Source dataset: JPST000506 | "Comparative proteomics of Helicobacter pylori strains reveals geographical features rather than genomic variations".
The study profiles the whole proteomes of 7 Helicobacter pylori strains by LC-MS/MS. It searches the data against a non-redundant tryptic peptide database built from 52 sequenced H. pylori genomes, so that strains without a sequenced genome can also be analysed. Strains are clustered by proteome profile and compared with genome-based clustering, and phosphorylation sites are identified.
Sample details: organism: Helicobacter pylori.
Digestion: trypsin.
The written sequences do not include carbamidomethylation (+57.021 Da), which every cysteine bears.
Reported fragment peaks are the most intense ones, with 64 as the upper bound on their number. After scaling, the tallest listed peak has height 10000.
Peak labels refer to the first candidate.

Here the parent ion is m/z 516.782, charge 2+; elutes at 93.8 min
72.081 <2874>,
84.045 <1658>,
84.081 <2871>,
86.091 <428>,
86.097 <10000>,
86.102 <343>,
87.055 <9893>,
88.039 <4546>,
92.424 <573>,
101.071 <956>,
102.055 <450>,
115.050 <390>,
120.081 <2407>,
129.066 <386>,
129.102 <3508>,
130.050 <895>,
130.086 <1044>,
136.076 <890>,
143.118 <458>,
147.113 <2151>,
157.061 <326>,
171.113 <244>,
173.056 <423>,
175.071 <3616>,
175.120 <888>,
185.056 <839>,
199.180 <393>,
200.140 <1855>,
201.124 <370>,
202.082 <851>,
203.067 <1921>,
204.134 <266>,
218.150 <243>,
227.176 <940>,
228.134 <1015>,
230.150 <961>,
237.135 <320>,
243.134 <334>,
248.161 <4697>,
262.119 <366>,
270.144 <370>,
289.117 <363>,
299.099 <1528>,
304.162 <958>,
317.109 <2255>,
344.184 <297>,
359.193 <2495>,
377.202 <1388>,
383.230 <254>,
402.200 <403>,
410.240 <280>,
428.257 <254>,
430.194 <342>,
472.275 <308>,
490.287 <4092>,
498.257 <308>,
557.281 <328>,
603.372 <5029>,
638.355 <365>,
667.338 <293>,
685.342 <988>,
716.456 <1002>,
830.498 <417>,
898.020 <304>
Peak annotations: 147.113 -> y1 +K | 248.161 -> y2 +T | 377.202 -> y3 +E | 490.287 -> y4 +L | 603.372 -> y5 +I | 716.456 -> y6 +I | 830.498 -> y7 +N | 203.067 -> b2 +DS | 317.109 -> b3 +N | 430.194 -> b4 +I | 129.102 -> y1-18 | 130.086 -> y1-17 | 230.150 -> y2-18 | 359.193 -> y3-18 | 472.275 -> y4-18 | 237.135 -> y4-17(2+) | 185.056 -> b2-18 | 299.099 -> b3-18 | 638.355 -> b6-18 | 88.039 -> a1 | 175.071 -> a2 | 289.117 -> a3 | 402.200 -> a4 | 199.180 -> int II-28 | 200.140 -> int NI-28 | 202.082 -> int SN | 227.176 -> int II | 228.134 -> int NI | 243.134 -> int LE | 344.184 -> int LET | 84.045 -> E-18 immonium | 84.081 -> K-17 immonium | 86.097 -> L/I immonium | 87.055 -> N immonium | 102.055 -> E immonium
Ranked matches:
1. DSNIILETK	0.99
Formula: C44H77N11O17
Theoretical neutral mass: 1031.5499 Da
Intensity explained: 80%
Backbone bonds with an ion: 7 of 8
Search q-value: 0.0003
Taxon: Helicobacter pylori
Order taken from the database: D1-S2